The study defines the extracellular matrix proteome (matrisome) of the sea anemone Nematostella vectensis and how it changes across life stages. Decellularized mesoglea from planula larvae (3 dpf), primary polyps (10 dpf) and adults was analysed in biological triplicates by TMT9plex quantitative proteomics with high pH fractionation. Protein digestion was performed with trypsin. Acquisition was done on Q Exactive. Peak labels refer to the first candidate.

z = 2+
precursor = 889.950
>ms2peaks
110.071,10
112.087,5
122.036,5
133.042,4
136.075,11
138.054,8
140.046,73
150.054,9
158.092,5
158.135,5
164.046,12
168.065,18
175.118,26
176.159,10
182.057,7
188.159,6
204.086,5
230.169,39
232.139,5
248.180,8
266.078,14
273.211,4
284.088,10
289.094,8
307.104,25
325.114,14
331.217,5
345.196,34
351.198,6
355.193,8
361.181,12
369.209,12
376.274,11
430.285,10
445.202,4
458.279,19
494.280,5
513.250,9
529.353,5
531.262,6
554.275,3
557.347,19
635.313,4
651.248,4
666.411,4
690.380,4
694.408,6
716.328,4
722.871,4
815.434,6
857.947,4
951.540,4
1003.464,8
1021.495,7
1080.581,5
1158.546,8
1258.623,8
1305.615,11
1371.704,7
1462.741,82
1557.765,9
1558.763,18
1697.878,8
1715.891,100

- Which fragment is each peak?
  - 175.118: y1
- 345.196: b1
- 458.279: b2
- 557.347: b3
- 694.408: b4
- 951.540: b7
- 1080.581: b8
- 158.092: y1-NH3
- 635.313: y5-CH4SO
- 1021.495: y9-CH4SO
- 1158.546: y10-CH4SO
- 430.285: a2
- 529.353: a3
- 666.411: a4
- 857.947: p-CH4SO²⁺
- 110.071: immonium H
- 112.087: immonium R-NH3
- 230.169: tag ion

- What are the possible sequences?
  - (+229.16)-DIVHSGLEFTM(+15.99)ER (0.99)

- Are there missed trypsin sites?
  There are none.

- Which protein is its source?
  Glutamate dehydrogenase (NEMVEDRAFT_v1g243194, A7S6F3), residues 486 to 498.